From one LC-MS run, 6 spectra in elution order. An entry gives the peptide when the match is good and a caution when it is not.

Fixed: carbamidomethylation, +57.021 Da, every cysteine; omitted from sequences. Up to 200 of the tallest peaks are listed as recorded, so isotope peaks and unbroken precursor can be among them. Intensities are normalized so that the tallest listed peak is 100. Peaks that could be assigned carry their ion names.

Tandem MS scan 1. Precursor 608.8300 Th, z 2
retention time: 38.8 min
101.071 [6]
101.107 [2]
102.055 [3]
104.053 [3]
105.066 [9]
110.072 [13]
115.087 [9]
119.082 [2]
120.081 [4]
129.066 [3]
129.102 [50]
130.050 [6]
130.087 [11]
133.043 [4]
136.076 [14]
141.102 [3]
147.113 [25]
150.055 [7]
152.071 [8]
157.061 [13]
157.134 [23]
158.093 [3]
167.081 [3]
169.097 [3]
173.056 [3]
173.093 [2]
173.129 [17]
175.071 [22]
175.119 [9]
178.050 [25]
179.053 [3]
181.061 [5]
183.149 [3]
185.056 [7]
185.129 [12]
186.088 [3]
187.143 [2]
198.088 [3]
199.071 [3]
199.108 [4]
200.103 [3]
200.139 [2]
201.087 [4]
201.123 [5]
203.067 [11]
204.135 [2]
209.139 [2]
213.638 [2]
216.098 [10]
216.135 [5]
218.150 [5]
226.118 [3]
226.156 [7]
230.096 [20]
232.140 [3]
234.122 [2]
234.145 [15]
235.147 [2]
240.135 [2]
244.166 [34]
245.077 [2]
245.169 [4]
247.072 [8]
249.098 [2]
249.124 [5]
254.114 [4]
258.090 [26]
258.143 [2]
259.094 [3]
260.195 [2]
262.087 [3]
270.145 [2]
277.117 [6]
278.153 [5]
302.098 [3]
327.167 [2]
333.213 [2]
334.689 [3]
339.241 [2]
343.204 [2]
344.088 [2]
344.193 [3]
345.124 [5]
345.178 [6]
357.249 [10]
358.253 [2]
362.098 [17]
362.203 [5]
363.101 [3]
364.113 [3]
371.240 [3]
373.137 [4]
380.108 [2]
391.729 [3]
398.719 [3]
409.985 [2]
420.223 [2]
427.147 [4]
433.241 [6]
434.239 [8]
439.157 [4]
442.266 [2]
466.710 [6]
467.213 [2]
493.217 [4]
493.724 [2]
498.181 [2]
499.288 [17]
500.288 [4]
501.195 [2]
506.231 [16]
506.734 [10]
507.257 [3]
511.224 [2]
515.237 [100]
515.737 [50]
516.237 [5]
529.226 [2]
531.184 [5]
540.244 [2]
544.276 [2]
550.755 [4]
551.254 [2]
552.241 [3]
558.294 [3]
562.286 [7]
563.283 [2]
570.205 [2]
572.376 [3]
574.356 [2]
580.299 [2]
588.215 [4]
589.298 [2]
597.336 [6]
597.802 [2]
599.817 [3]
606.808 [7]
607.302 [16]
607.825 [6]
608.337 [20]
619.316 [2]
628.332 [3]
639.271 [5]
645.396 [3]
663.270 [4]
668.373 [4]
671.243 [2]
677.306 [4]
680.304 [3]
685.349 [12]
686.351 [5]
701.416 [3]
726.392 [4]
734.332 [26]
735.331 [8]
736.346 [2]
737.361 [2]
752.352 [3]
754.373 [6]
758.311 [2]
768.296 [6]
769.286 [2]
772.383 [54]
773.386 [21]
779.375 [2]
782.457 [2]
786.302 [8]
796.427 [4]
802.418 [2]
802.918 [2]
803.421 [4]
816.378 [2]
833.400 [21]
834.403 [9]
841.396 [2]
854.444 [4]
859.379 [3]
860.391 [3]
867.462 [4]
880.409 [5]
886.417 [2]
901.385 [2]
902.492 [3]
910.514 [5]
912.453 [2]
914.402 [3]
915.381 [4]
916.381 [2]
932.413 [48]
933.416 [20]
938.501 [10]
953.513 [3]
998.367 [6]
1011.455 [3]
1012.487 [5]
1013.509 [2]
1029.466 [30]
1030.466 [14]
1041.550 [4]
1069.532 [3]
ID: none found

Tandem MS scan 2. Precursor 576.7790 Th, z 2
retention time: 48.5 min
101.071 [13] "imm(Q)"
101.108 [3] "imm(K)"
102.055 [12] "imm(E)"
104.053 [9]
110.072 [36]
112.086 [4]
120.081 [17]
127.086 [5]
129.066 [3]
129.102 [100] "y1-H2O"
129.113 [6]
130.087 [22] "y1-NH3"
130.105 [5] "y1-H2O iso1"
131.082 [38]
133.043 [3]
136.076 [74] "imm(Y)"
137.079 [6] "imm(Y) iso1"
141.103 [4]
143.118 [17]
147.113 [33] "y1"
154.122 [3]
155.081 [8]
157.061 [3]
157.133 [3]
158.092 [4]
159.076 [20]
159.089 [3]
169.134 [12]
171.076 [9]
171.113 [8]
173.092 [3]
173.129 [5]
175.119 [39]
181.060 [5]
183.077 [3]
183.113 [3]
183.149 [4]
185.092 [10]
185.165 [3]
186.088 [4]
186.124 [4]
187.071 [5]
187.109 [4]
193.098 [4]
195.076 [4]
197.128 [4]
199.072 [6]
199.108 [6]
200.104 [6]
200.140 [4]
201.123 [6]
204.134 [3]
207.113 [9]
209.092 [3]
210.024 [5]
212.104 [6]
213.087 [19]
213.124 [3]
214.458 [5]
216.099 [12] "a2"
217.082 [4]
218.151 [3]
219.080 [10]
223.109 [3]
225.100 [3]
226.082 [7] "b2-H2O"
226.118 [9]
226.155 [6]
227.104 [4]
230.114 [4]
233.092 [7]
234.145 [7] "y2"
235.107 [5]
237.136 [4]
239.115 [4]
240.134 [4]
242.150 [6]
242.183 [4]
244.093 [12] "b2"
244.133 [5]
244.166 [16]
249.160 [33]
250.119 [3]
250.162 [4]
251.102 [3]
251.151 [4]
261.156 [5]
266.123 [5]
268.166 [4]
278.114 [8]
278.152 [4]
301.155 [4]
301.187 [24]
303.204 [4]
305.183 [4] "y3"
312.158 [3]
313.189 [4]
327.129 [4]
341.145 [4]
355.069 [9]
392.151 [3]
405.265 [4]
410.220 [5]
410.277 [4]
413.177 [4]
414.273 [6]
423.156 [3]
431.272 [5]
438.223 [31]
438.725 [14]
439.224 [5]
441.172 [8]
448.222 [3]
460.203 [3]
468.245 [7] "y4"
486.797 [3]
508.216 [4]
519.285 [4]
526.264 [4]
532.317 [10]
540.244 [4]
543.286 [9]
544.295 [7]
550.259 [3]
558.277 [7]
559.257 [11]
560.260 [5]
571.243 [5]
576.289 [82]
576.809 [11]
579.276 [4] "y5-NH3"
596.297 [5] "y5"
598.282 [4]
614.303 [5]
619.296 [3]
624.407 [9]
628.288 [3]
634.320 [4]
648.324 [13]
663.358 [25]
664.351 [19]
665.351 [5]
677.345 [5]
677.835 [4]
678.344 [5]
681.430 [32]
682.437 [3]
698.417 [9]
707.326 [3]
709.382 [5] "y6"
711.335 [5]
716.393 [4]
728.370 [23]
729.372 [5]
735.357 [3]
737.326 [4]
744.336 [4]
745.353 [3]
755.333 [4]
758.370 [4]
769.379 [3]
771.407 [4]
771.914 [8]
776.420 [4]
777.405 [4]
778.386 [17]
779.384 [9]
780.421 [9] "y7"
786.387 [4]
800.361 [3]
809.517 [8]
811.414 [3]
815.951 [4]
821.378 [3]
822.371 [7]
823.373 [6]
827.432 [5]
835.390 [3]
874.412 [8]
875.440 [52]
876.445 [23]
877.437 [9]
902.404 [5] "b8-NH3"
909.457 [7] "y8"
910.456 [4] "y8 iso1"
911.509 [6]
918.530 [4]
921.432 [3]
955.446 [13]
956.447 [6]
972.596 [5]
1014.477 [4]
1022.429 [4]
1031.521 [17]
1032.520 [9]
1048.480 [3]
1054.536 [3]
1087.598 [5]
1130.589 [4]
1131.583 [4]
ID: NEEALQYASK (very likely, 95%)
Error: -2.1 ppm; Share of listed intensity explained: 21%

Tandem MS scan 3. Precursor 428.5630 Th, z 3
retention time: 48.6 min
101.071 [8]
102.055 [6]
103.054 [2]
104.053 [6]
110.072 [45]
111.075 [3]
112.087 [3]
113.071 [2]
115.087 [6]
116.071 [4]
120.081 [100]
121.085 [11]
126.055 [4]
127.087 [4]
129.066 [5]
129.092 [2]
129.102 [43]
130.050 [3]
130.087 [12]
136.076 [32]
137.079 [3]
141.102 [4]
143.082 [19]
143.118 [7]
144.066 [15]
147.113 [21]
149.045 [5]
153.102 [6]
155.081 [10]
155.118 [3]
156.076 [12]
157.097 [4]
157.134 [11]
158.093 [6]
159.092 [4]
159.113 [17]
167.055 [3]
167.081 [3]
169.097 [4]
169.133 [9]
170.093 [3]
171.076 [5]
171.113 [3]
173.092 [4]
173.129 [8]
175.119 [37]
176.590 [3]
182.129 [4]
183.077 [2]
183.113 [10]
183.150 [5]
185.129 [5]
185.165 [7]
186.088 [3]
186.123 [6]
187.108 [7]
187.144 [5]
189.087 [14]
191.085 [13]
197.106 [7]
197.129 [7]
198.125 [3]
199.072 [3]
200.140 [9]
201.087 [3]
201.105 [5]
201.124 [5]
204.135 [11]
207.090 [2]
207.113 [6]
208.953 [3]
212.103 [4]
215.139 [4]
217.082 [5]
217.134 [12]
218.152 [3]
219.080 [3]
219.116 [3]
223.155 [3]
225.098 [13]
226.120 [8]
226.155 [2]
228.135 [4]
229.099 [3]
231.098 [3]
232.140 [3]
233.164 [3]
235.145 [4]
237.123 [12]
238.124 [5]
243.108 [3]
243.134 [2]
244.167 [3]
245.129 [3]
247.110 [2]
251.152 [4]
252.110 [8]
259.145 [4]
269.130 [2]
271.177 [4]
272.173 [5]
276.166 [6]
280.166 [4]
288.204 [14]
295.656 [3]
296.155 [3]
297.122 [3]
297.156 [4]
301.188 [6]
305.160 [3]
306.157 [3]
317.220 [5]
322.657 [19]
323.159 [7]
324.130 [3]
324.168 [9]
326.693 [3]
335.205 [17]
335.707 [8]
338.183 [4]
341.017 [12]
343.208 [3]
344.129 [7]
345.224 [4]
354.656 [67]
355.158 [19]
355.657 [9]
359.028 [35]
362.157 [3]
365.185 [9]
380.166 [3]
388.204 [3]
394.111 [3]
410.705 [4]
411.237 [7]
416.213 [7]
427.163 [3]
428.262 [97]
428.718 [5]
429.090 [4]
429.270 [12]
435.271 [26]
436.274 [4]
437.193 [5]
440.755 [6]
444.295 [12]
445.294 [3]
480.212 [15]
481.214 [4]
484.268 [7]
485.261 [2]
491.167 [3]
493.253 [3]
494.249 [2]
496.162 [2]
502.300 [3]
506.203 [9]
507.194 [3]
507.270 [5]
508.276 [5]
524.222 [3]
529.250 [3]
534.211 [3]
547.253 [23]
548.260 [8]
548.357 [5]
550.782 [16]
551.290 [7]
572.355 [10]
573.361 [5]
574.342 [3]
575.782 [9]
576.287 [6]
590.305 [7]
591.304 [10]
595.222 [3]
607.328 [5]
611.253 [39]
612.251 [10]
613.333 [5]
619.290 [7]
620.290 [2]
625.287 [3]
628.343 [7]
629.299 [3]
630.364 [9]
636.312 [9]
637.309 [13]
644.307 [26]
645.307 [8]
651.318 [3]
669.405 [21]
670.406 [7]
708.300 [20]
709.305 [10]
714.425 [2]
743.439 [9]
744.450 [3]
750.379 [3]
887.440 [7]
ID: unknown

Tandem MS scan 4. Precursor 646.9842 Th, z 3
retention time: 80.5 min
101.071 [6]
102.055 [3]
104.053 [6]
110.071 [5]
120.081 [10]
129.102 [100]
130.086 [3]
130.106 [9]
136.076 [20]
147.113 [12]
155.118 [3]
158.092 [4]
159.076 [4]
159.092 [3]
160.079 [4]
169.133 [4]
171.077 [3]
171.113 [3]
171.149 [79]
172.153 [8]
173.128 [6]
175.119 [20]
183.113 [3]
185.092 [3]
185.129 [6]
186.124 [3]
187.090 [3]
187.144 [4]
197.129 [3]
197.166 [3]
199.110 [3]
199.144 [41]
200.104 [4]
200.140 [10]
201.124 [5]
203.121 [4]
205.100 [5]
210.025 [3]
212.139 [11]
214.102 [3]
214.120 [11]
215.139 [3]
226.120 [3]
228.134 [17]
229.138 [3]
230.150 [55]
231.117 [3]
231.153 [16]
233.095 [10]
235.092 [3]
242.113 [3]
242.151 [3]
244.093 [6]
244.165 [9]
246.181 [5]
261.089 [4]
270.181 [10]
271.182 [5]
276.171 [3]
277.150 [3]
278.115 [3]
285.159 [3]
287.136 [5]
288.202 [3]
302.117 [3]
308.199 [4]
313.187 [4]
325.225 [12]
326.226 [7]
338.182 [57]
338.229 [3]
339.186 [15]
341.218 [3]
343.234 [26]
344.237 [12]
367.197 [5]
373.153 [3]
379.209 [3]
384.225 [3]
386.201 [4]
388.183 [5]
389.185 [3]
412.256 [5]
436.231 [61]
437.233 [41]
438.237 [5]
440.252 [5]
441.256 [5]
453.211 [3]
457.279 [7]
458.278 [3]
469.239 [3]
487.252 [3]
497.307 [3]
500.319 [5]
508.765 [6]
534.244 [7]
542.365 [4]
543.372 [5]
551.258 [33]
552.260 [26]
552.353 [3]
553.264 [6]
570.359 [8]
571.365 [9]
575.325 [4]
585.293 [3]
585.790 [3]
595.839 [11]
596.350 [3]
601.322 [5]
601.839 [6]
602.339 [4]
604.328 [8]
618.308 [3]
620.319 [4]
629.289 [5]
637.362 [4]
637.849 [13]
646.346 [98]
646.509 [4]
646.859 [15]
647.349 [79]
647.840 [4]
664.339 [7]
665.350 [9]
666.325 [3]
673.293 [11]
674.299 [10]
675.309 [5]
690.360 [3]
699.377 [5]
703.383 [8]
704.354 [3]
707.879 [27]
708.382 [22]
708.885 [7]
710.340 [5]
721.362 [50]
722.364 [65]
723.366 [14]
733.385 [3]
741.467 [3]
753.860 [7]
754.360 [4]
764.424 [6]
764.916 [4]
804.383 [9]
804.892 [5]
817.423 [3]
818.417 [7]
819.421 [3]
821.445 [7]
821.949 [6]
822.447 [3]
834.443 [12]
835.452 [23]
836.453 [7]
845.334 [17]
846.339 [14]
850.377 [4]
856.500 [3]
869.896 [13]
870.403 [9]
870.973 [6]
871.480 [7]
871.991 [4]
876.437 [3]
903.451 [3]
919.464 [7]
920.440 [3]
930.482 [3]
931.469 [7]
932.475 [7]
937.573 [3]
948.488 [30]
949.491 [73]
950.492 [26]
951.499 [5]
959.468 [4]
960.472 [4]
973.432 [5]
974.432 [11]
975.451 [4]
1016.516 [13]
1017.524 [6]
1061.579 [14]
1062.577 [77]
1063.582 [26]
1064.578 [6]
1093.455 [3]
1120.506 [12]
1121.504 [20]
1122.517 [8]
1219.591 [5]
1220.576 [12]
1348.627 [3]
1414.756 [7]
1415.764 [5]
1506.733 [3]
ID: not identified

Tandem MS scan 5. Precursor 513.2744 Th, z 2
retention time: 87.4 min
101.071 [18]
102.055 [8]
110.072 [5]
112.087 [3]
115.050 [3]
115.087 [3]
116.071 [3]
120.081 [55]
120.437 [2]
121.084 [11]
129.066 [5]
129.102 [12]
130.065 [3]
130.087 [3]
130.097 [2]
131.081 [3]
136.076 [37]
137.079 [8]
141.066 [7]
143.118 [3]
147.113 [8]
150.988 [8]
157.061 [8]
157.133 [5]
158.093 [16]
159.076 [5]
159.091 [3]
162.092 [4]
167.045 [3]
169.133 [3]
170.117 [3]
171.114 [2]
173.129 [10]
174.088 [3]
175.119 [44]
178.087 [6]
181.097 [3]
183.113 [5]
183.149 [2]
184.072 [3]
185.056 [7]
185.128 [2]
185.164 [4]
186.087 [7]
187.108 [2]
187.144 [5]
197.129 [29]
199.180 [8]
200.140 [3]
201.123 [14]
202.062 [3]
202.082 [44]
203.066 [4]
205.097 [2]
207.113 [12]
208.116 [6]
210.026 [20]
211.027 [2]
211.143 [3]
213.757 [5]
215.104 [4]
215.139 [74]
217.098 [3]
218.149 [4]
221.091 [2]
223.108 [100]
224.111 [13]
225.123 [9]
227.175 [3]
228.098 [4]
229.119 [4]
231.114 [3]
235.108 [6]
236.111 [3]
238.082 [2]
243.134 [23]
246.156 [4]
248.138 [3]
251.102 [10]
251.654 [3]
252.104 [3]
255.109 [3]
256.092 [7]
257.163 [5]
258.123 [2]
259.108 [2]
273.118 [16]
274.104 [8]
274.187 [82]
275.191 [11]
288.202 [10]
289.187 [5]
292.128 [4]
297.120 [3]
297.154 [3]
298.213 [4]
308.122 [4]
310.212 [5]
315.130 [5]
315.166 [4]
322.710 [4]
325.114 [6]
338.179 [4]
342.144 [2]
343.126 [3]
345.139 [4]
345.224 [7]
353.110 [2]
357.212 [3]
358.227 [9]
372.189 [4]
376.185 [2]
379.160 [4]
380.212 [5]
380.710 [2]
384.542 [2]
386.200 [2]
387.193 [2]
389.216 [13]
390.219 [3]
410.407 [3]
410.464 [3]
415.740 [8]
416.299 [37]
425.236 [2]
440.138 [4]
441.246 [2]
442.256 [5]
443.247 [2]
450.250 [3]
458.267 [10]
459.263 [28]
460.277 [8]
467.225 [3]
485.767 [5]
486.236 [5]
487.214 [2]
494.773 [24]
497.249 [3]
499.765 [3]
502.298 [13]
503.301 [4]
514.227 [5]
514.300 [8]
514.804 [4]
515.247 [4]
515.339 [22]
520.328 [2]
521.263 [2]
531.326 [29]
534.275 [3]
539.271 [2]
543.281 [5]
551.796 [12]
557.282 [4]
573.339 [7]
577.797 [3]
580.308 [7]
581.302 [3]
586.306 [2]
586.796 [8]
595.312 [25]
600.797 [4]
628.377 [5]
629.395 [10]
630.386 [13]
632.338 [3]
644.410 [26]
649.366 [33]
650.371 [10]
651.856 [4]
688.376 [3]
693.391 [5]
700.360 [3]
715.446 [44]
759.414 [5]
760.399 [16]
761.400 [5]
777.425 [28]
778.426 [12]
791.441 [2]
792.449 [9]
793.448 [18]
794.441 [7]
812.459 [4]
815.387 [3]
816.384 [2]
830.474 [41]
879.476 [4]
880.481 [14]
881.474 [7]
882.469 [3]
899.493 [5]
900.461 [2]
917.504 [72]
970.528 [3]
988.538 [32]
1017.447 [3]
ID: no confident match

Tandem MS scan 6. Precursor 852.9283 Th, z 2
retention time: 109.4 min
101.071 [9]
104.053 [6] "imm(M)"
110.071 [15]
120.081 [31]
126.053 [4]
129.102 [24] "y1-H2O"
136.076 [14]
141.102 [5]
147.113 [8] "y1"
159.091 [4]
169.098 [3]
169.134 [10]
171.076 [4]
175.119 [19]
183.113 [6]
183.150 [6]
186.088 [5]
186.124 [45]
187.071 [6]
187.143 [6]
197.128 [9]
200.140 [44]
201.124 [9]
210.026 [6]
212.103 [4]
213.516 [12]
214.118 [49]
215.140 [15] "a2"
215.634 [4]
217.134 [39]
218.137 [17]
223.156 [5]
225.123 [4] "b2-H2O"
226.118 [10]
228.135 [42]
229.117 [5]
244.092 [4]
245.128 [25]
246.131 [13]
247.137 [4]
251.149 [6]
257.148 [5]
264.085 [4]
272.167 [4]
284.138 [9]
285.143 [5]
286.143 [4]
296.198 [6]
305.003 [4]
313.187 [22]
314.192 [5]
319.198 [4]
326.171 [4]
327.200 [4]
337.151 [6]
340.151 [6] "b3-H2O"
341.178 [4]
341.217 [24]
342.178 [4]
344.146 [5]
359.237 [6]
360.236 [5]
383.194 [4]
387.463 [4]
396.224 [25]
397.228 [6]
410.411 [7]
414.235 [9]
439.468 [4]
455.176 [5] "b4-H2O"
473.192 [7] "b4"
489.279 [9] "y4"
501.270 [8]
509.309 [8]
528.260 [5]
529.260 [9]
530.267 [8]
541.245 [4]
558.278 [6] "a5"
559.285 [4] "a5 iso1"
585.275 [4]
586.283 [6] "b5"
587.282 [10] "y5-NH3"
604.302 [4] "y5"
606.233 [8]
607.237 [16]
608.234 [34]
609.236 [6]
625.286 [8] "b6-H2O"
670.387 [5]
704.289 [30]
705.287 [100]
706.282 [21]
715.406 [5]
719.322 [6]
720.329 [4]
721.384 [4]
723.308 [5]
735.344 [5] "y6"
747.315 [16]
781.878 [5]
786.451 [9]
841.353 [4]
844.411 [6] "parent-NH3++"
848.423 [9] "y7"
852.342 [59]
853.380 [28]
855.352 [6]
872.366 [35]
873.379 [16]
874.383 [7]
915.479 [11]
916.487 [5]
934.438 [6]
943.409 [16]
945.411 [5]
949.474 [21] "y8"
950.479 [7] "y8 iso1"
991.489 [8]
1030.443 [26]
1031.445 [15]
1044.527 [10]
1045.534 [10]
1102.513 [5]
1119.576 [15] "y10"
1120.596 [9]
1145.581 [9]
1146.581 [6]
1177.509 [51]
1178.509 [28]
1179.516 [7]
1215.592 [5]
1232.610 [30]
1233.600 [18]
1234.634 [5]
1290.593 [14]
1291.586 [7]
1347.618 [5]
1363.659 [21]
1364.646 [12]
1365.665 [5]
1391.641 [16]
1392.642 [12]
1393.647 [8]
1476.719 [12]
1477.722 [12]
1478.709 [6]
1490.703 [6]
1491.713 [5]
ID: ELDDLGLTLMDEGRK (very likely, 90%)
Error: +1.2 ppm; Share of listed intensity explained: 10%

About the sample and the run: The sample analysed here came from Dreissena rostriformis bugensis. Sample details: material: digestive gland. Digestion was done with trypsin. Which instrument? Q Exactive HF-X.